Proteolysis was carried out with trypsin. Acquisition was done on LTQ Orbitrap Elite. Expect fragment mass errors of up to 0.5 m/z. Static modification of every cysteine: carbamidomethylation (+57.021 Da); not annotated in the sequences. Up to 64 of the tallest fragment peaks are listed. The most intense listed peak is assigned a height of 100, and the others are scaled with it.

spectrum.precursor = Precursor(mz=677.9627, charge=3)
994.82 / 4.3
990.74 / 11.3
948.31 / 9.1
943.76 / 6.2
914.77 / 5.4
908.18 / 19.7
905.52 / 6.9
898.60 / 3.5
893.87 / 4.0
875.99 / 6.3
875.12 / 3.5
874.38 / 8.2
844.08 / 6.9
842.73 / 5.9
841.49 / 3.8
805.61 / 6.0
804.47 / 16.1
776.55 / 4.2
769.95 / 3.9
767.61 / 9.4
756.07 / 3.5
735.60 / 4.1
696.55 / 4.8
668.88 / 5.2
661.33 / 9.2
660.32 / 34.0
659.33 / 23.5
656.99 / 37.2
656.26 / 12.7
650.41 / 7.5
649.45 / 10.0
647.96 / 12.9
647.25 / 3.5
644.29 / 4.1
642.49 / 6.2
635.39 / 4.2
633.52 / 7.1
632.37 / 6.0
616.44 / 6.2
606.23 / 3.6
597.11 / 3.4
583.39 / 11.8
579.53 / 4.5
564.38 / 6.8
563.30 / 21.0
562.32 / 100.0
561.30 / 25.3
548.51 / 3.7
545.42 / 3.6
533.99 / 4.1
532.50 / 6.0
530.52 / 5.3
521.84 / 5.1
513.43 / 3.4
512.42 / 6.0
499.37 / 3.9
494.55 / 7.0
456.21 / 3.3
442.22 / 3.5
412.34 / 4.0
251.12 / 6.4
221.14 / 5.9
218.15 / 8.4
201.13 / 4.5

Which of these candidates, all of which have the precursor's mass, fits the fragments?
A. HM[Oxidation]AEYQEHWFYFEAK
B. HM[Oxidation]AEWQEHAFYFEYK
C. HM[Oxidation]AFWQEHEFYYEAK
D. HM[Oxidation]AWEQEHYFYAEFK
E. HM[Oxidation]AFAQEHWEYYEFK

Which one? A, HM[Oxidation]AEYQEHWFYFEAK.

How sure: 0.99
Explained peaks: 218.15 [y2] | 521.84 [b8++] | 583.39 [y13+++] | 769.95 [b11++] | 804.47 [y6] | 805.61 [y6 iso1] | 874.38 [y13++] | 905.52 [b7] | 908.18 [b13++] | 948.31 [y14++] | 990.74 [y7]